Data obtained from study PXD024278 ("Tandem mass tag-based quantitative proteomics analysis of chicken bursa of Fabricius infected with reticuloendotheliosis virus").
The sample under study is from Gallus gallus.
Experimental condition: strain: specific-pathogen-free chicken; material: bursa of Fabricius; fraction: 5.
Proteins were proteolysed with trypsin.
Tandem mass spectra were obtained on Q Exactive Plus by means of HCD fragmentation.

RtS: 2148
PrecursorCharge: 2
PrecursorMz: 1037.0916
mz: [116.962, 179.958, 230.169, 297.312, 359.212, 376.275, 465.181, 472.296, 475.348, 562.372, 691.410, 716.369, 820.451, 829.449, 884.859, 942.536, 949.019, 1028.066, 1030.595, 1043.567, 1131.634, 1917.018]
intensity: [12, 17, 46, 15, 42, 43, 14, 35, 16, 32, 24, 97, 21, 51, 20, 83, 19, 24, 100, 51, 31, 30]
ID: (tmt)-ELEDLLTPLEESVK(tmt)
Estimated probability: 99%
PTMs: a TMT 6/10/11-plex tag on the N-terminus and a TMT 6/10/11-plex tag on K14 | Bond coverage: 11 of 13 | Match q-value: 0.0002 | Source protein: Nuclear pore glycoprotein p62 (NUP62, A0A8V0YP00) | Taxon: Gallus gallus | Neutral mass: 2072.169 Da | Residues the ladder does not order: E3-D4, P8-L9
Explained peaks:
cleaved tag 230.17
b1 359.21
y1 376.28
b2 472.30
y2 475.35
y3 562.37
y4 691.41
b4 716.37
y5 820.45
b5 829.45
b6 942.54
p-H2O^2 1028.07
y7 1030.60
b7 1043.57
y8 1131.63